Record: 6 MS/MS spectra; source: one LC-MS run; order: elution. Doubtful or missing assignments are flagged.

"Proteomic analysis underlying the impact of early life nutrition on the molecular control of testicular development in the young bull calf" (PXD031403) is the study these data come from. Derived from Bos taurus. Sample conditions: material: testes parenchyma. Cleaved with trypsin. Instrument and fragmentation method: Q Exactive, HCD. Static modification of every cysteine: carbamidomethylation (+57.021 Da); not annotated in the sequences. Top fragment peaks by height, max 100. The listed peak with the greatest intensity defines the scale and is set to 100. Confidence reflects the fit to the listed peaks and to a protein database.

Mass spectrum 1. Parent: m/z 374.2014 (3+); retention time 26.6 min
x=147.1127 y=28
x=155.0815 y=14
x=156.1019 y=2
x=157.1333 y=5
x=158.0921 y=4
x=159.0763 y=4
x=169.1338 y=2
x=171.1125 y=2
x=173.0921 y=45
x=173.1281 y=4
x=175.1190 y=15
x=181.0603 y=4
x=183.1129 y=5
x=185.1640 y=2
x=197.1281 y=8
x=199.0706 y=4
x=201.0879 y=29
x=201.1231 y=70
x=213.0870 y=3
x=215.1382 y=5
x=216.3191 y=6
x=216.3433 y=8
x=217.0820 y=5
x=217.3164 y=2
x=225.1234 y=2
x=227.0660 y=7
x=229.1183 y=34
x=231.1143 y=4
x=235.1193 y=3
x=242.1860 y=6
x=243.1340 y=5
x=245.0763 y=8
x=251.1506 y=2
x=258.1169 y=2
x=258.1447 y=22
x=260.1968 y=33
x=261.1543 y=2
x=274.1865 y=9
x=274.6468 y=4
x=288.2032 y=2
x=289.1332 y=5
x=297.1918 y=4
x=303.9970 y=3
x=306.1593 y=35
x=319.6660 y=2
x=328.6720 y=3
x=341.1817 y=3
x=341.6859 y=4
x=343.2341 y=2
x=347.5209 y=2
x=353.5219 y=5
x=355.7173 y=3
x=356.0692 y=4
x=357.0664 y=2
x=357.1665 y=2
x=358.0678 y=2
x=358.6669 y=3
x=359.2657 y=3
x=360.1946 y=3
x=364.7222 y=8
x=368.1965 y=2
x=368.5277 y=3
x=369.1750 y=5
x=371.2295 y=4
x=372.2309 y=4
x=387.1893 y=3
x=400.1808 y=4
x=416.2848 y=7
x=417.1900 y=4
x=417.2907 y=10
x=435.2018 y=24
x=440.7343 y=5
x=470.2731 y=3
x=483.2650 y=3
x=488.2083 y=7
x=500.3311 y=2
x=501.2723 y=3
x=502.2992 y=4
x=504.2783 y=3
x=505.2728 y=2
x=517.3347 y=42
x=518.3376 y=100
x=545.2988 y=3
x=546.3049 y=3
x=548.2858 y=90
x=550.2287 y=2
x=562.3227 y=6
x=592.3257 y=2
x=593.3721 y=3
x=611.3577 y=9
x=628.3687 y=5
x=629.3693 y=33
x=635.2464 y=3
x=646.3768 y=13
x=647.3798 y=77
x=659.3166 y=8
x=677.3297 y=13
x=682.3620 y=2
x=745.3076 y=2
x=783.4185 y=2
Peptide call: unknown
Observed mass: 1119.582 Da

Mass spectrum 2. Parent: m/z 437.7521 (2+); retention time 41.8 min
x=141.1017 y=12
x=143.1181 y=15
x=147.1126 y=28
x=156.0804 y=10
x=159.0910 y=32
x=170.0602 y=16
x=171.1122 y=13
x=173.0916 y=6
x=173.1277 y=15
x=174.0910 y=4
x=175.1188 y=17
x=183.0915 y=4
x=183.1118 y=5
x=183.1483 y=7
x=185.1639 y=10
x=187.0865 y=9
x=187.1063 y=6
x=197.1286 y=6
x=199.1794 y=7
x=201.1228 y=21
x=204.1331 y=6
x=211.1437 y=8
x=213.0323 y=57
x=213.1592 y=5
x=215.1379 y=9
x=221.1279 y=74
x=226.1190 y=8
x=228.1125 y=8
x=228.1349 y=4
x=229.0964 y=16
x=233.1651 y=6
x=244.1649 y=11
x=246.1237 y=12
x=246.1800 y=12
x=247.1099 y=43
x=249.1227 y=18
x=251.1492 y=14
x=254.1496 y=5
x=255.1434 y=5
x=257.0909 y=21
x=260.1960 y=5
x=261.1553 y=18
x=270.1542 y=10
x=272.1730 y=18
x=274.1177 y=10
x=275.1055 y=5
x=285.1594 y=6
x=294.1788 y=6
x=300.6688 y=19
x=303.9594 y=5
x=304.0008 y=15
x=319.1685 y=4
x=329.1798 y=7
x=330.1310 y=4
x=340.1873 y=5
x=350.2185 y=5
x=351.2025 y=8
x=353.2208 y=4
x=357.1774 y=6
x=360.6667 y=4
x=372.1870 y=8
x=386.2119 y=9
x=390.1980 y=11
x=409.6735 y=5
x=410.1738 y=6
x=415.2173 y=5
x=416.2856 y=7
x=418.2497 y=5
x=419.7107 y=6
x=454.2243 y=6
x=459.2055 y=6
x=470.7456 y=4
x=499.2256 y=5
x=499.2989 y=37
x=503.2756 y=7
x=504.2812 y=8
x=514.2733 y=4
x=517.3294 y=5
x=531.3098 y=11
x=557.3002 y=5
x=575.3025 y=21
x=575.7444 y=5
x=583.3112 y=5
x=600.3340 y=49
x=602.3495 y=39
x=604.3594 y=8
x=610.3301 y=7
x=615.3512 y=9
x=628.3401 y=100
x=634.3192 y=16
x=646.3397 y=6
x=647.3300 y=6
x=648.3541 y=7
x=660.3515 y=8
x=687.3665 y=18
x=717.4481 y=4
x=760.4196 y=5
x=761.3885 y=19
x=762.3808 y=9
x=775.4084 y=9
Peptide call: no peptide assigned
Observed mass: 873.490 Da

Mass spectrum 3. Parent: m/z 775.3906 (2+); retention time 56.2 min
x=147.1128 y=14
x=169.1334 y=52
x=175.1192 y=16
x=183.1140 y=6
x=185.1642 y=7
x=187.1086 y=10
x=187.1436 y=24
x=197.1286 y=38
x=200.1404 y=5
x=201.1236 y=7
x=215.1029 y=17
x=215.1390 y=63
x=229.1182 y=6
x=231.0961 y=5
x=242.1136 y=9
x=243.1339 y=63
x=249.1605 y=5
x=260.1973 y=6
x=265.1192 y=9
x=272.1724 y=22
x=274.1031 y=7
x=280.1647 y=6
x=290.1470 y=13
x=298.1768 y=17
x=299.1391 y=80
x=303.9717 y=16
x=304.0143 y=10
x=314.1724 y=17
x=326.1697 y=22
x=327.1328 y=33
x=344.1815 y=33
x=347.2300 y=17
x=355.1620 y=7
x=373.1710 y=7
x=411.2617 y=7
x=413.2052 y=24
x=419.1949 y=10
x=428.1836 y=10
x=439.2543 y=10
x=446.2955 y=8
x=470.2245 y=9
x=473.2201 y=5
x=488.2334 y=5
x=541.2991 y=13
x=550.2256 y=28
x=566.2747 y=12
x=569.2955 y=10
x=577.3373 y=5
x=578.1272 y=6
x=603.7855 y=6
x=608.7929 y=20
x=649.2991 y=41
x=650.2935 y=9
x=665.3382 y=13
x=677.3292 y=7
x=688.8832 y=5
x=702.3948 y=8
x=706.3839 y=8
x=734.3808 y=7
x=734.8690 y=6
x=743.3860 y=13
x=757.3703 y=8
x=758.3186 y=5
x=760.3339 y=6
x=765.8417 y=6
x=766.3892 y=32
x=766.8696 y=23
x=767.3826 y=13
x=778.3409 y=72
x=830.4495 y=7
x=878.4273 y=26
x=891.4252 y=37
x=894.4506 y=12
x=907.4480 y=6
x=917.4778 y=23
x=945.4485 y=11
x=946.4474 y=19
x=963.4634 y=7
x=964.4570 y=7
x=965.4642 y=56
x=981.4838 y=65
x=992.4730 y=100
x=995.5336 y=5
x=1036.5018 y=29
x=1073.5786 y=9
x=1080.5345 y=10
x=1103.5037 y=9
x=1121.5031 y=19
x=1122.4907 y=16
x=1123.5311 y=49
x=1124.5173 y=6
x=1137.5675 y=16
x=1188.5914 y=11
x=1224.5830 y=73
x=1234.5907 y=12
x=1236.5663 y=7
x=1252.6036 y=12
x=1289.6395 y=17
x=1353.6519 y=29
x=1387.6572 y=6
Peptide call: unassigned
Observed mass: 1548.767 Da
Seems to contain ions of: YYTSASGDEMVSLK/2 at m/z 775.85, with y1 147.1128, y2 260.1973, b2 327.1328, y3 347.2300, b3 428.1836, y4 446.2955, y5 577.3373, y6 706.3839, y8 878.4273, y9 965.4642, y10 1036.5018, y11 1123.5311, y12 1224.5830

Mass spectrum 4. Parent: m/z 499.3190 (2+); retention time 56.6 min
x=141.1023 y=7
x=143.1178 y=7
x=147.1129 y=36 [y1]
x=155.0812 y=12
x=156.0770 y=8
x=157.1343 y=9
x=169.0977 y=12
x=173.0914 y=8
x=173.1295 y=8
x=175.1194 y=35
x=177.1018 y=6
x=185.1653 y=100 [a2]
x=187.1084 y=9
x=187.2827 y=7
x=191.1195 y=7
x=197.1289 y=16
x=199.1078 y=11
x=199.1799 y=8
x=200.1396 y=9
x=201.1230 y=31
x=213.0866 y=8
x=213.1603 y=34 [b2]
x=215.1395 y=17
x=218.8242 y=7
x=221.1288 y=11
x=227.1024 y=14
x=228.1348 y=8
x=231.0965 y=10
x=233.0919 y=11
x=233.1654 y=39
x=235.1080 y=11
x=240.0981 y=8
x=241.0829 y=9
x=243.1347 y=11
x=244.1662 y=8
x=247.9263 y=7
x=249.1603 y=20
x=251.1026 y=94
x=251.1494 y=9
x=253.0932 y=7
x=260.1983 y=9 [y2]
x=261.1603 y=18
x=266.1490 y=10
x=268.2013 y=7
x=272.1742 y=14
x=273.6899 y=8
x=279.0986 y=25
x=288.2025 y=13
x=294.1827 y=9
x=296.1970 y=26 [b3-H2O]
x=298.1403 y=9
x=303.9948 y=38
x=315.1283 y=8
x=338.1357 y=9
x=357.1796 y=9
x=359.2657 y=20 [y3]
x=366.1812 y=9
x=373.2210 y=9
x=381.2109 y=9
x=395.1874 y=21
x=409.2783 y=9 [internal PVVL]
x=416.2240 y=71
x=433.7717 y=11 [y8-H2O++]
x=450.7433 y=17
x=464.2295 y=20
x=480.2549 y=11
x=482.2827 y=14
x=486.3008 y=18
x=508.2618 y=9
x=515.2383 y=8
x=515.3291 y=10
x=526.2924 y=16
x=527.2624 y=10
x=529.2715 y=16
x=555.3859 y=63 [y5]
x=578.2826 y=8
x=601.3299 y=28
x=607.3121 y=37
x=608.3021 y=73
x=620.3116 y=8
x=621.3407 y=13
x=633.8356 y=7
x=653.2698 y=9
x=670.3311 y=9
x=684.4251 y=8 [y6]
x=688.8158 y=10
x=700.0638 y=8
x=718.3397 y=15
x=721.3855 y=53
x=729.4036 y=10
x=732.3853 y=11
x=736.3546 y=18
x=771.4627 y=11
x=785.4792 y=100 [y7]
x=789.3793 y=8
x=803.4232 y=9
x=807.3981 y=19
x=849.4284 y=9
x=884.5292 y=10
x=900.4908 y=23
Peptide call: LVTEPVVLK, 0.95
Explained intensity: 23% | From protein: Kinesin family member 1C (KIF1C, A0A3Q1LPP0) | Observed mass: 996.623 Da

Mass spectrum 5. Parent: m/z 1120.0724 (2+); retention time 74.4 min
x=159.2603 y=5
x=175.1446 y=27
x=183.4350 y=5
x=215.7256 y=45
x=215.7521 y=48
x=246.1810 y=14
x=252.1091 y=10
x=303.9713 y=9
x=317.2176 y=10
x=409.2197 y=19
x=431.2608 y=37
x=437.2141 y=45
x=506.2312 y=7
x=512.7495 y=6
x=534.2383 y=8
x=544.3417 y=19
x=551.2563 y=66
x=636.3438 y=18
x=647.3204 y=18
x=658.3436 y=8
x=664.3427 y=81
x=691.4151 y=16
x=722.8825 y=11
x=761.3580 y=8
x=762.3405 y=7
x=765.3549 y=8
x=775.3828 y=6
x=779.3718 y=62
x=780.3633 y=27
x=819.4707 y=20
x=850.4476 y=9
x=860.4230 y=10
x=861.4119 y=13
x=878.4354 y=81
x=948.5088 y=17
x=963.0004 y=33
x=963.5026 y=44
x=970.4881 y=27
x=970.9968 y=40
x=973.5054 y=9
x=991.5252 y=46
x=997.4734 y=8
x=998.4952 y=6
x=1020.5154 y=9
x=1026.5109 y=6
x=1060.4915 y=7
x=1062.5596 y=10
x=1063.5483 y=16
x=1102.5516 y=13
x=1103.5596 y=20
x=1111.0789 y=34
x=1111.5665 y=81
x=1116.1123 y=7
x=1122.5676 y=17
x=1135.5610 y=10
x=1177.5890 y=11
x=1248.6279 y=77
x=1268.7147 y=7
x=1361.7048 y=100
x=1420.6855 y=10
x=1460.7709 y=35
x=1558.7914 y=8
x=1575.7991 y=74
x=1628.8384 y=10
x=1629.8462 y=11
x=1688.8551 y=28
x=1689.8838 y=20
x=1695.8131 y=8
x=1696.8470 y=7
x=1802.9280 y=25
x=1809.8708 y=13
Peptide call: unidentified
Observed mass: 2238.130 Da

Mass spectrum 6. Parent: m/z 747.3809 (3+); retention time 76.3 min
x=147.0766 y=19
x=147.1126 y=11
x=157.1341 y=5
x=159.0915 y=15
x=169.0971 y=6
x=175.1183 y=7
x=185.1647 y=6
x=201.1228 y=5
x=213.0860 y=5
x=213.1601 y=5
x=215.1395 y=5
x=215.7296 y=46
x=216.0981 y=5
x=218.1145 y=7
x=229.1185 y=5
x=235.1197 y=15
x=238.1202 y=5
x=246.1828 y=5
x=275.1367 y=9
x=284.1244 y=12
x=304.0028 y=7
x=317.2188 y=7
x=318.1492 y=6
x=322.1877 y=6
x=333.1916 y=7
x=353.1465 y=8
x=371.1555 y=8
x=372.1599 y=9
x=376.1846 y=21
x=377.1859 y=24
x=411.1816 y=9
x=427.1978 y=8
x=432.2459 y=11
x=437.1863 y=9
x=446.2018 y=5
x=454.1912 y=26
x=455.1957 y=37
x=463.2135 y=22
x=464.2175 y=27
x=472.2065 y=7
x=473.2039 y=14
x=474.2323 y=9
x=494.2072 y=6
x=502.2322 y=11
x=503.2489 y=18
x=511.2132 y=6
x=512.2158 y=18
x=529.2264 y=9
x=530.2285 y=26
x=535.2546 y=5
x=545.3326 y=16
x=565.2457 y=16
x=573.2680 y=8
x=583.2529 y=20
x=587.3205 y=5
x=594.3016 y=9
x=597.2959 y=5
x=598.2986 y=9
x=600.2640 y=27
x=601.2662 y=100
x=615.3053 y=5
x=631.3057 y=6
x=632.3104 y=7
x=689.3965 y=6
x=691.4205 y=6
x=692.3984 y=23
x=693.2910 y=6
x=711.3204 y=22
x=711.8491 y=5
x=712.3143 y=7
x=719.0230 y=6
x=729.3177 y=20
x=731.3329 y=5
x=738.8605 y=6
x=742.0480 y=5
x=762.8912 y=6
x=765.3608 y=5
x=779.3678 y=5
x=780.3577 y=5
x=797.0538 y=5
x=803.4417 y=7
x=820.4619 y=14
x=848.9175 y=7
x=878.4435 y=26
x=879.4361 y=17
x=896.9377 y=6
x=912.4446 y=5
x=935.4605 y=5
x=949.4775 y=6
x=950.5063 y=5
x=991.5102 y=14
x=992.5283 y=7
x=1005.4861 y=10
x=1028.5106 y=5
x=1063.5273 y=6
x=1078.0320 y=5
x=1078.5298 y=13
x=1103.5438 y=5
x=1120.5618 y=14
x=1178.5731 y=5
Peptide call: no peptide assigned
Observed mass: 2239.121 Da